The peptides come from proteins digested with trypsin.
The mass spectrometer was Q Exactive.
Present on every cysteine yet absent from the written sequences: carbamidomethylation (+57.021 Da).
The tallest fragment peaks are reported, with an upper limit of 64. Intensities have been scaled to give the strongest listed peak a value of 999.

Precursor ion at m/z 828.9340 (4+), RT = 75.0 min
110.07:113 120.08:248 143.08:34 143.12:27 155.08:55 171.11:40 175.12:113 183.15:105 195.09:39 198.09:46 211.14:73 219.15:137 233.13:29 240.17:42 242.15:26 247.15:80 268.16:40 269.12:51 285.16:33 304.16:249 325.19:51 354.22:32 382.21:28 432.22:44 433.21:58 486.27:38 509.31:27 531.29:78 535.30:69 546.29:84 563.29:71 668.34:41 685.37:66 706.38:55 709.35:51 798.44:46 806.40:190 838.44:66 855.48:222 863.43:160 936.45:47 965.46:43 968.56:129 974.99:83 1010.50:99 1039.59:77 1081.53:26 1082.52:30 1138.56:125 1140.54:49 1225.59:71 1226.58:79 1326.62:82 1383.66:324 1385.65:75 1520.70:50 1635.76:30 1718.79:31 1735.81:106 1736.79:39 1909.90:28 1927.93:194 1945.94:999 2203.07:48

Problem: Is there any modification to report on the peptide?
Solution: None.

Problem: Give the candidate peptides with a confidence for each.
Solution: VFGLNPGIGLAAGSIPLTGGHGTSGAFGPYLEER
Assignment confidence: confident, 99%

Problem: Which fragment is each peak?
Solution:
1945.94 → y19
1383.66 → y13
304.16 → b3
120.08 → imm(F)
855.48 → b9
1927.93 → y19-H2O
806.40 → y6
863.43 → y7
219.15 → a2
968.56 → b10
1138.56 → y10
175.12 → y1
110.07 → imm(H)
1735.81 → y17
183.15 → int IP-CO
1010.50 → y8
546.29 → y4
1326.62 → y12
247.15 → b2
531.29 → b5
1039.59 → b11
211.14 → int IP
563.29 → int PLTGGH
1225.59 → y11
838.44 → b9-NH3
685.37 → b7
433.21 → y3
155.08 → int PG
325.19 → int LNP
709.35 → y5
269.12 → int NPG
1520.70 → y14
2203.07 → y22
798.44 → b8
432.22 → y7^2
668.34 → b7-NH3
268.16 → int PGI
171.11 → int GL
195.09 → int GH
143.08 → int AA
285.16 → int GLN
1718.79 → y17-NH3
382.21 → int GLNP
509.31 → int PGIGLA
143.12 → int GL-CO
1081.53 → y9
242.15 → int GLA